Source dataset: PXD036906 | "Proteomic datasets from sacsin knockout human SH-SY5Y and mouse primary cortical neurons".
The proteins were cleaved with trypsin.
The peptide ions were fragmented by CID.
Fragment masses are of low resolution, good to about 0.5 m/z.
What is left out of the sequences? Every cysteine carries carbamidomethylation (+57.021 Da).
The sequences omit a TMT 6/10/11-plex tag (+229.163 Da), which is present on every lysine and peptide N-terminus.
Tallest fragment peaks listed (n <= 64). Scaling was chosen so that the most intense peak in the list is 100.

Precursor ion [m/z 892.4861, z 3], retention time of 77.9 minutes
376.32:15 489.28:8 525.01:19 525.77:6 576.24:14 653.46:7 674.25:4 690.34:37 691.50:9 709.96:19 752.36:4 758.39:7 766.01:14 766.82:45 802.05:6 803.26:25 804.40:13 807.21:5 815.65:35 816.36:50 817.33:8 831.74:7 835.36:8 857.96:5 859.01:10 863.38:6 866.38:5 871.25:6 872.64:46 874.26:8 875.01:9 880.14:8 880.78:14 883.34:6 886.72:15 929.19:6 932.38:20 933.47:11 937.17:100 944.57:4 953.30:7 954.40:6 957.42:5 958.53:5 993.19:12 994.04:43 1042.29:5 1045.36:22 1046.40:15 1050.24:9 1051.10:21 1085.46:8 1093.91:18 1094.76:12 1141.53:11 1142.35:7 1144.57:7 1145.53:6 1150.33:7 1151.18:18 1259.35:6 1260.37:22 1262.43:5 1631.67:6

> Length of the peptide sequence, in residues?
19 residues long.

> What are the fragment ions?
[(376.32, "y1"), (489.28, "y2"), (576.24, "y3"), (690.34, "y4"), (691.50, "y4 iso1"), (709.96, "b10 2+"), (766.82, "b11 2+"), (803.26, "y5"), (804.40, "y5 iso1"), (816.36, "b12 2+"), (863.38, "b13-H2O 2+"), (872.64, "b13 2+"), (874.26, "y13 2+"), (886.72, "precursor-H2O 3+"), (932.38, "y6"), (933.47, "y6 iso1"), (937.17, "b14 2+"), (993.19, "b15 2+"), (1045.36, "y7"), (1046.40, "y7 iso1"), (1050.24, "b16 2+"), (1085.46, "b17-NH3 2+ or b17-H2O 2+"), (1093.91, "b17 2+"), (1141.53, "b18-H2O 2+"), (1144.57, "y8"), (1145.53, "y8 iso1"), (1150.33, "b18 2+")]

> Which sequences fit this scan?
GREENISCENLVLEINSLK (confidence 99%)